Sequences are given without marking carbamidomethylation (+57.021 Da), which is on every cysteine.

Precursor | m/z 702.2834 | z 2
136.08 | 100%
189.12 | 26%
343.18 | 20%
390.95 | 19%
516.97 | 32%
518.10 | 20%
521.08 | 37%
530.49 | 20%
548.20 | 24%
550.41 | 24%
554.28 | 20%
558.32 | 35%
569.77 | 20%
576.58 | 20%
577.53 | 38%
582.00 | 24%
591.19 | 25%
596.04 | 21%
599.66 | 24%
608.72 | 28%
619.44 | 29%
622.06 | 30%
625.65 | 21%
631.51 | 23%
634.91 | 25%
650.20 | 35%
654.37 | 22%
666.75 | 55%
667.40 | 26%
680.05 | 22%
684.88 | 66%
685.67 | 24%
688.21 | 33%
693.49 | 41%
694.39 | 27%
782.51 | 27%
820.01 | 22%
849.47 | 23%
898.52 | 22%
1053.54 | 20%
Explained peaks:
ion	m/z
b8++	521.08
y5 or b5	622.06
b6 or y6	782.51
precursor-H2O++	693.49
Imm-Y	136.08
Best hit: ENSYKCEECGK, 0.90
Elemental formula: C55H86N16O23S2
Calculated monoisotopic mass: 1402.5493 Da
Precursor error: +2.1 ppm
Share of listed intensity explained: 20%
Bonds covered: 1 of 10
From protein: Zinc finger protein 680 (ZNF680, Q8NEM1)
Location: 207-217
Organism: Homo sapiens
Precursor neutral mass: 1402.552 Da

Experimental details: Origin (species): Homo sapiens. Sample conditions: material: neuron-derived exosomes from blood plasma; extract: L1CAM immunocapture, S-trap tryptic digest. Digested with trypsin. Mass spectrometer Orbitrap Fusion, fragmentation HCD. The fragment scans are low resolution (about ±0.5 m/z).